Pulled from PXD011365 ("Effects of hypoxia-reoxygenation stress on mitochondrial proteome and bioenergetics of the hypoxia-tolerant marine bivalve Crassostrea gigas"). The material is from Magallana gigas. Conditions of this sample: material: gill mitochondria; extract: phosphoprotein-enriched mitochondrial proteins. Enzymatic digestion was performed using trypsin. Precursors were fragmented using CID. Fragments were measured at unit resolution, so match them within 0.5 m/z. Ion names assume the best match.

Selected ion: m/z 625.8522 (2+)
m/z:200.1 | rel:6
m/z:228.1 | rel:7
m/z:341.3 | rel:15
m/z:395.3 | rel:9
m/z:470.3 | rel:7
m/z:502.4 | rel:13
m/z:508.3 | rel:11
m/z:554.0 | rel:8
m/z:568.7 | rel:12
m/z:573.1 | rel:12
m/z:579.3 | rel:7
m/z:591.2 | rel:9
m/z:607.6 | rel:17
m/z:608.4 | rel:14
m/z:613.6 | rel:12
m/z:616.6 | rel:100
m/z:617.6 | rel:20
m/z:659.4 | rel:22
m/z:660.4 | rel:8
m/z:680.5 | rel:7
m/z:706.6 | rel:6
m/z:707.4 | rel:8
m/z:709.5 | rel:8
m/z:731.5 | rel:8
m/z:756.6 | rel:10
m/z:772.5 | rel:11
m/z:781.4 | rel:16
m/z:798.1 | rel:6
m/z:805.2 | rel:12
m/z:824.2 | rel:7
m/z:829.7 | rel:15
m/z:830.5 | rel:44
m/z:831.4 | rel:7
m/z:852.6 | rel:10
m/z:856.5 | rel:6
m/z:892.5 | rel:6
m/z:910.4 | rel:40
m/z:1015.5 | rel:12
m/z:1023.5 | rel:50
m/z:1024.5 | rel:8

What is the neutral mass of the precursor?
Multiplying (m/z − 1.00728) by 2 gives a neutral mass of 1249.690 Da.

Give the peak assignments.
[(395.3, "y3"), (508.3, "y4"), (579.3, "y5"), (680.5, "y6"), (781.4, "y7"), (910.4, "y8"), (1023.5, "y9"), (568.7, "y10²⁺"), (228.1, "b2"), (341.3, "b3"), (470.3, "b4"), (856.5, "b8"), (892.5, "y8-H2O"), (200.1, "a2"), (616.6, "precursor-H2O²⁺"), (1024.5, "y9+i")]

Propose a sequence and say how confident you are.
NLLETTALFTK (99%)

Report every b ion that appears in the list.
b2, b3, b4 and b8.